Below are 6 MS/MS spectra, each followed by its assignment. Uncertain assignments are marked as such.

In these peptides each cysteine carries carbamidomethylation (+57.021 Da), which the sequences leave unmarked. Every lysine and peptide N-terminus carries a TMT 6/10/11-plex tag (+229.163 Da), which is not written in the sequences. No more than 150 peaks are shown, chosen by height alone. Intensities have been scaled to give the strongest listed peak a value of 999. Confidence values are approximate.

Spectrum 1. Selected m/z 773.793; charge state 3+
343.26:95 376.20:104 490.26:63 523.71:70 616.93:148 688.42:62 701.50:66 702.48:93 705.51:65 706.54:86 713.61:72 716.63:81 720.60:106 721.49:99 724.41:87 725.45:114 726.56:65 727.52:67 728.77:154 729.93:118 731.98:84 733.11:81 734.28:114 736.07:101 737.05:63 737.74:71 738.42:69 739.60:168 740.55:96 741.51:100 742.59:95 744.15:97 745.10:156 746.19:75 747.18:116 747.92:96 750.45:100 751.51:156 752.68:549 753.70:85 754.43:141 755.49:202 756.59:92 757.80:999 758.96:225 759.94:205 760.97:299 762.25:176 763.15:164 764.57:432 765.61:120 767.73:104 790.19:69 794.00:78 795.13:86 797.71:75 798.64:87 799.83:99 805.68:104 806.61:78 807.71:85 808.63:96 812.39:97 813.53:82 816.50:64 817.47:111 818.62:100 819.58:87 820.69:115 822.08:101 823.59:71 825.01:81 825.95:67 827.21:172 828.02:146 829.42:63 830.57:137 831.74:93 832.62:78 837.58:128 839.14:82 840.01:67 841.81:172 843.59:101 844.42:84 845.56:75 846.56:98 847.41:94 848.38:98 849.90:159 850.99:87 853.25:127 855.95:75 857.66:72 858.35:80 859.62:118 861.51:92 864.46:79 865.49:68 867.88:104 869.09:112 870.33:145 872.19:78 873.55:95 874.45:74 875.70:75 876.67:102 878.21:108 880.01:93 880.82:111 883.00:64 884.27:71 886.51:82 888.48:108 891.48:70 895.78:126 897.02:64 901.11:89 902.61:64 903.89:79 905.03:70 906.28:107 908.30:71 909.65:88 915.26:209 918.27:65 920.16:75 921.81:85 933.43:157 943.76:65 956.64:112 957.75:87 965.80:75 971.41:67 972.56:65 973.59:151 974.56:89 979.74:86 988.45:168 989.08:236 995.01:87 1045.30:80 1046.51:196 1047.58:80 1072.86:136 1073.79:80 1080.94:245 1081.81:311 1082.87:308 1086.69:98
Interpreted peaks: [(702.48, "y4"), (886.51, "y6 +LA"), (973.59, "y7 +S"), (1086.69, "y8 +I"), (750.45, "y11^2+ +NLW"), (807.71, "y12^2+ +N"), (343.26, "b1 +I"), (490.26, "b2 +F"), (705.51, "b4 +NT"), (933.43, "b6 +NN"), (1046.51, "b7 +L"), (616.93, "b8^2+ +W"), (1072.86, "b15^2+"), (764.57, "b11-H2O^2+"), (974.56, "y7 isotope"), (1047.58, "b7 isotope")]
Interpretation: IFNTNNLWISLAAVKR at M+1, probability 0.90
Matched intensity: 12%
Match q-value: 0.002
Precursor neutral mass: 2318.357 Da (M+1 peak)

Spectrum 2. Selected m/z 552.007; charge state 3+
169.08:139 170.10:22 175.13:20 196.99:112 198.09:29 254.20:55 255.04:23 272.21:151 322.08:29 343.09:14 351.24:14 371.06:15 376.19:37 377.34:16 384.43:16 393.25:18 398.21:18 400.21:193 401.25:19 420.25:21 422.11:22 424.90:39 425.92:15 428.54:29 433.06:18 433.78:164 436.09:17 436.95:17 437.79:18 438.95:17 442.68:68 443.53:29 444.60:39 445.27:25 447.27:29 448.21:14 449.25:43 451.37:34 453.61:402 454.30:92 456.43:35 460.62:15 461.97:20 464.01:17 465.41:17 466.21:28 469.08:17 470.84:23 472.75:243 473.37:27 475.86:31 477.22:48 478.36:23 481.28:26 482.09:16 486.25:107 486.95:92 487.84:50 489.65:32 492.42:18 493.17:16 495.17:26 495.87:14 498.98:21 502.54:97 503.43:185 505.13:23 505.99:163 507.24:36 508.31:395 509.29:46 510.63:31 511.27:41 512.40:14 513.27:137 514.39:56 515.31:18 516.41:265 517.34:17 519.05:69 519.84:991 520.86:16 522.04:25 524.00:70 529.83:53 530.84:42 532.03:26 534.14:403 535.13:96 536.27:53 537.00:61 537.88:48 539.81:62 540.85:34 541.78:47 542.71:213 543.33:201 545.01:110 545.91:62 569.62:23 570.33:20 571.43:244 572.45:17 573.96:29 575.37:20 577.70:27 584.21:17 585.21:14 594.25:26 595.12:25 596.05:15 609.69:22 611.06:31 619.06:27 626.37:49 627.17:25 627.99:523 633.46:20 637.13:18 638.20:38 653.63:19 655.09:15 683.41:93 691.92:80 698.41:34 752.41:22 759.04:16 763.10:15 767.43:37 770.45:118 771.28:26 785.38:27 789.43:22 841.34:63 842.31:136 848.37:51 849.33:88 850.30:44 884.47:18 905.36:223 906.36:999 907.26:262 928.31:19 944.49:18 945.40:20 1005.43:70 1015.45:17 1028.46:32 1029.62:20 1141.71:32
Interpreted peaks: [(272.21, "y2 +PR"), (400.21, "y3 +Q"), (513.27, "y4 +L"), (626.37, "y5 +L"), (683.41, "y6 +G"), (770.45, "y7 +S"), (543.33, "y10^2+ +ESV"), (456.43, "b2 +LL"), (698.41, "b4 +LE"), (785.38, "b5 +S"), (486.25, "b7^2+ +VS"), (1141.71, "b9 +GL"), (571.43, "b9^2+"), (627.99, "b10^2+ +L"), (433.78, "b6-H2O^2+"), (505.99, "b8-H2O^2+"), (401.25, "y3 isotope"), (514.39, "y4 isotope"), (627.17, "y5 isotope"), (771.28, "y7 isotope")]
Interpretation: LLLESVSGLLQPR, probability 0.90
Matched intensity: 22%
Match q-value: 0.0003
Precursor neutral mass: 1652.999 Da
Peptide ends: one end was not made by the enzyme

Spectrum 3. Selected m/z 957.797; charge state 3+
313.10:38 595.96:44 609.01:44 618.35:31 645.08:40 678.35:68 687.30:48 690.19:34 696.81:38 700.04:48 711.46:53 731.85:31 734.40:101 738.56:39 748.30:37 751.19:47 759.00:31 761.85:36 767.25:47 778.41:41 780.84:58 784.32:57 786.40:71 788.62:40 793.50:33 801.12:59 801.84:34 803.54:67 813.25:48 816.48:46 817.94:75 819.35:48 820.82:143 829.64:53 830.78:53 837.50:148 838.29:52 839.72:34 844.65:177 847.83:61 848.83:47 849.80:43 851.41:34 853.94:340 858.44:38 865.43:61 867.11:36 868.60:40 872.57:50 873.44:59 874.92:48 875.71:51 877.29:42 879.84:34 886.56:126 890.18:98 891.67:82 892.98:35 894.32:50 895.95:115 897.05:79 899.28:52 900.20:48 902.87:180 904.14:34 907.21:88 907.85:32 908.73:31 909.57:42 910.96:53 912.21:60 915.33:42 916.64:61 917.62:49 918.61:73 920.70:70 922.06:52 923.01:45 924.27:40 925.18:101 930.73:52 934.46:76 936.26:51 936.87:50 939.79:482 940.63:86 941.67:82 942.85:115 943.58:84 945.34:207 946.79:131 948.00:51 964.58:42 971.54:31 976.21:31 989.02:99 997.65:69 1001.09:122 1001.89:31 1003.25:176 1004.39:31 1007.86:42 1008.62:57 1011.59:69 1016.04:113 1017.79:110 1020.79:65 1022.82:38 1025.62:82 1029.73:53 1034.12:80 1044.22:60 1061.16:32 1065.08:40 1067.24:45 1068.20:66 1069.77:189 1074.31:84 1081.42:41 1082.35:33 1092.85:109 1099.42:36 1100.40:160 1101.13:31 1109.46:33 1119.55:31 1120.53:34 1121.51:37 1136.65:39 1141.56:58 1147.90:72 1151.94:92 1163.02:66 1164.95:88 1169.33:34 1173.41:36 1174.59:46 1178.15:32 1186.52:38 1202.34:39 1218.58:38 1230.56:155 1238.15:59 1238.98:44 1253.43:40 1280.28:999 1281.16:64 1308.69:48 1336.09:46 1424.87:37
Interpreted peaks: [(313.10, "y2 +FF"), (734.40, "y6"), (1081.42, "y9 +EFA"), (1092.85, "y20^2+"), (687.30, "b4"), (786.40, "b5 +V"), (1119.55, "b8 +FAD"), (895.95, "b15^2+"), (1034.12, "b17^2+ +EF"), (1069.77, "b18^2+ +A"), (1230.56, "b21^2+ +HQG"), (1280.28, "b22^2+ +V"), (837.50, "b14-H2O^2+"), (1082.35, "y9 isotope")]
Interpretation: SPCIVFADADLDSAVEFAHQGVFF, probability 0.40
Precursor neutral mass: 2870.369 Da

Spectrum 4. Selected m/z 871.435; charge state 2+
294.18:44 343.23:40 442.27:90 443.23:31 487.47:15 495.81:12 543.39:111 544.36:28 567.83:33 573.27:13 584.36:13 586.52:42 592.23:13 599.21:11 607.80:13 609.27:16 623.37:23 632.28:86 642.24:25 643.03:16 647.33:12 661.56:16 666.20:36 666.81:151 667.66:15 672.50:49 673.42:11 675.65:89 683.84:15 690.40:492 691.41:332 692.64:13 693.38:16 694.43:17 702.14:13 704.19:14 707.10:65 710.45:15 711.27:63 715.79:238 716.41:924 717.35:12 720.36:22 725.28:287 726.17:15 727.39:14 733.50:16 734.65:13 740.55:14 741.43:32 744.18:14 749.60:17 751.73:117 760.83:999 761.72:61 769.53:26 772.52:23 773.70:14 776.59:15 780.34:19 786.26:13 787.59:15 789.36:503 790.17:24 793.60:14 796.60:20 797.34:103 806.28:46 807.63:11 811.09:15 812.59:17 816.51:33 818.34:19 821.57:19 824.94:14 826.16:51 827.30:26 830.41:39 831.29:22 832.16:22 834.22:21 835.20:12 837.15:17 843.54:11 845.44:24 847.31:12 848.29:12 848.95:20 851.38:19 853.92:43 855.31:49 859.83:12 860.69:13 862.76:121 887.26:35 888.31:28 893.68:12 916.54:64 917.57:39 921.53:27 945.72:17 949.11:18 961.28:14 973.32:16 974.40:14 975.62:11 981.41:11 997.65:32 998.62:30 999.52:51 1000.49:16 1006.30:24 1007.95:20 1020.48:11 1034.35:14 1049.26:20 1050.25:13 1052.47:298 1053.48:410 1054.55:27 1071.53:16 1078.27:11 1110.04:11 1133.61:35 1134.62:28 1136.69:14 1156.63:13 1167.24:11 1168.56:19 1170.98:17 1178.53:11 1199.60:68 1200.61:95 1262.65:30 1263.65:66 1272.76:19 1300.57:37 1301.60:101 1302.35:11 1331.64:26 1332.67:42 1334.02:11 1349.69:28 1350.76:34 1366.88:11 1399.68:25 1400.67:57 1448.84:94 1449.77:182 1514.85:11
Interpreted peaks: [(294.18, "y3 +AGF"), (1052.47, "y10"), (1199.60, "y11 +F"), (1300.57, "y12 +T"), (1399.68, "y13 +V"), (343.23, "b1 +L"), (442.27, "b2 +V"), (543.39, "b3 +T"), (690.40, "b4 +F"), (916.54, "b6 +PE"), (1133.61, "b8 +GC"), (1262.65, "b9 +E"), (1349.69, "b10 +S"), (1448.84, "b11 +V"), (672.50, "b4-H2O"), (1331.64, "b10-H2O"), (862.76, "parent-H2O^2+"), (443.23, "b2 isotope"), (544.36, "b3 isotope"), (673.42, "b4-H2O isotope"), (917.57, "b6 isotope"), (1134.62, "b8 isotope")]
Interpretation: LVTFPEGCESVAGF, probability 0.99
Matched intensity: 20%
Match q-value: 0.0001
Precursor neutral mass: 1740.855 Da
Peptide ends: one end was not made by the enzyme

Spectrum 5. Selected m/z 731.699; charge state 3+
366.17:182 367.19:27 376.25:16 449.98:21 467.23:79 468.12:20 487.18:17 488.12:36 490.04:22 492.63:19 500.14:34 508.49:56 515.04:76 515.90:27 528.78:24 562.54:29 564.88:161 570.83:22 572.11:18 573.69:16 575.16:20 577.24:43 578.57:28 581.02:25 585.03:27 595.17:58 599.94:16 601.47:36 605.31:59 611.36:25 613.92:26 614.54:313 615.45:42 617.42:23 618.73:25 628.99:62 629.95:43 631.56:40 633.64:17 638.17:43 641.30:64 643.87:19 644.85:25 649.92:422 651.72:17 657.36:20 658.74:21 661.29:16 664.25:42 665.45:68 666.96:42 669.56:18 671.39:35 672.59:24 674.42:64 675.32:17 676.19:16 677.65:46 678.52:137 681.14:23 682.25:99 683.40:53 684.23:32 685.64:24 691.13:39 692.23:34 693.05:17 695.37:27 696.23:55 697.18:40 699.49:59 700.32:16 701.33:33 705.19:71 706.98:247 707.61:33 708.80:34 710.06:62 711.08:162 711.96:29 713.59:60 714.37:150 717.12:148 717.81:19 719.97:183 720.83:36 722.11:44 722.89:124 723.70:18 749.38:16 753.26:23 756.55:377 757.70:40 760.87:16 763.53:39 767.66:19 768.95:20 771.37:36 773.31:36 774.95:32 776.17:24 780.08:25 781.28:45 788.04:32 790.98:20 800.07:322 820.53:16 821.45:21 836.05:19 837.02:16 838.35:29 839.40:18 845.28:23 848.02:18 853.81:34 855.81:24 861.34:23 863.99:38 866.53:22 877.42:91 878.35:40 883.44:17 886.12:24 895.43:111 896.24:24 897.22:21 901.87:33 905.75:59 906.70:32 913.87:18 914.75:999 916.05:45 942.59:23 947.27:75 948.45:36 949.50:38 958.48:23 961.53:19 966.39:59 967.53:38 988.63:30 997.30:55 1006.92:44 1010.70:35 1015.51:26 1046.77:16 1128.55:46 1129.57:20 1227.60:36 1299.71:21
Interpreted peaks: [(366.17, "y3 +PSY"), (467.23, "y4 +T"), (682.25, "y6 +SQ"), (781.28, "y7 +V"), (838.35, "y8 +G"), (895.43, "y9 +G"), (966.39, "y10 +A"), (1015.51, "b8"), (1128.55, "b9 +L"), (564.88, "b9^2+"), (1227.60, "b10 +V"), (614.54, "b10^2+"), (649.92, "b11^2+ +A"), (678.52, "b12^2+ +G"), (706.98, "b13^2+ +G"), (756.55, "b14^2+ +V"), (800.07, "b15^2+ +S"), (914.75, "b17^2+ +QT"), (877.42, "y9-H2O"), (367.19, "y3 isotope"), (468.12, "y4 isotope"), (683.40, "y6 isotope"), (839.40, "y8 isotope"), (896.24, "y9 isotope"), (967.53, "y10 isotope"), (1129.57, "b9 isotope")]
Interpretation: QVADEGDALVAGGVSQTPSY, probability 0.90
Matched intensity: 47%
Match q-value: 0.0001
Precursor neutral mass: 2192.075 Da
Peptide ends: one end was not made by the enzyme

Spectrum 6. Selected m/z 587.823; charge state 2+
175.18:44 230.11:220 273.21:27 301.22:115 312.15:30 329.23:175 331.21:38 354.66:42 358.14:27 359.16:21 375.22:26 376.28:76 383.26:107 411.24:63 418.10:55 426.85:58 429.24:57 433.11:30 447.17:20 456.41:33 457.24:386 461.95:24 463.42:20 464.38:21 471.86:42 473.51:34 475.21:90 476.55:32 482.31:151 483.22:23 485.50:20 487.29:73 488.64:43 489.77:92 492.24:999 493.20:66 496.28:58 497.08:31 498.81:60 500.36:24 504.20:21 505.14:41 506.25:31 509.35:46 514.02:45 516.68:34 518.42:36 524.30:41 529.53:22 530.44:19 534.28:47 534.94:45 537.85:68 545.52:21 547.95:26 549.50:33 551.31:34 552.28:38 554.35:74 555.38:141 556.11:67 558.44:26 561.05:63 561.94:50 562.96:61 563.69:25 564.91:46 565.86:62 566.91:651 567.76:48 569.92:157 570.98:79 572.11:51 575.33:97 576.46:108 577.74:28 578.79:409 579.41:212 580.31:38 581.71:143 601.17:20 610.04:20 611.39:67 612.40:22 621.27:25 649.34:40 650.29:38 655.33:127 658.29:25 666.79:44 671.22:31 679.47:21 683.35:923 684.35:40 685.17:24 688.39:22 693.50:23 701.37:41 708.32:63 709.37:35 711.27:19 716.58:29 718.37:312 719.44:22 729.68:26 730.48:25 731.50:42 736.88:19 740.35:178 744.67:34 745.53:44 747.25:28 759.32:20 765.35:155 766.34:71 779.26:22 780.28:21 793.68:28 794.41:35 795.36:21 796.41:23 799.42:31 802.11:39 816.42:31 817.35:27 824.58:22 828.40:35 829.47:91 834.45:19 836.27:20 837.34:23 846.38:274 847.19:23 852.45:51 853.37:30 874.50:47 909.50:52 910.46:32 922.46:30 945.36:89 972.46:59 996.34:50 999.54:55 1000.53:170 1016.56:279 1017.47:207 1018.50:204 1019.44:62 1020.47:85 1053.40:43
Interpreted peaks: [(175.18, "y1 +R"), (492.24, "y4 +GPY"), (621.27, "y5 +E"), (718.37, "y6 +P"), (846.38, "y7 +Q"), (329.23, "b1 +V"), (457.24, "b2 +Q"), (554.35, "b3 +P"), (683.35, "b4 +E"), (740.35, "b5 +G"), (1000.53, "b7 +PY"), (475.21, "y4-NH3"), (828.40, "y7-H2O"), (301.22, "a1"), (429.24, "a2"), (578.79, "parent-H2O^2+"), (493.20, "y4 isotope"), (684.35, "b4 isotope"), (719.44, "y6 isotope"), (847.19, "y7 isotope")]
Interpretation: VQPEGPYR, probability 0.99
Matched intensity: 37%
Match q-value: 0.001
Precursor neutral mass: 1173.631 Da
Peptide ends: one end was not made by the enzyme

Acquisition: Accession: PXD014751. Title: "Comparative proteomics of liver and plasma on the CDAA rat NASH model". Organism of origin: Rattus norvegicus. Sample details: strain: Han Wistar (RjHan:WI); time: 12 weeks on diet; diet: CDAA and CSAA animals mixed in one TMT plex. Digestion protease: trypsin. Acquisition: CID on Orbitrap Fusion Lumos. Expect fragment mass errors of up to 0.5 m/z.